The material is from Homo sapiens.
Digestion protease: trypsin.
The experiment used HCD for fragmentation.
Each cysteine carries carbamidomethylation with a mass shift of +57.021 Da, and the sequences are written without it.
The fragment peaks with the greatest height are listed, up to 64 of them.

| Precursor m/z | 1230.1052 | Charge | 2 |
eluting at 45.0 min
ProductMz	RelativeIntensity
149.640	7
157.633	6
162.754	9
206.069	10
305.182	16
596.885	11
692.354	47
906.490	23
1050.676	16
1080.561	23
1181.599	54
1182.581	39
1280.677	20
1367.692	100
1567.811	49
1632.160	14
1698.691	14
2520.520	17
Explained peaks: y3 +ASK 305.182, y7 692.354, y9 +TI 906.490, y11 +SS 1080.561, y12 +T 1181.599, y13 +V 1280.677, y14 +S 1367.692, y16 +TV 1567.811
Interpretation: MSGDLSSNVTVSVTSSTISSNVASK at M+1
Estimated confidence: high, 90%
Mods: none
Molecular formula: C99H172N28O42S
Monoisotopic mass: 2457.1905 Da
Explained intensity: 70%
Organism: Homo sapiens
Measured neutral mass: 2458.196 Da (M+1 peak)
Residues whose order the peaks leave open: M1-V9, T10-V11, T17-I18, S19-V22, A23-K25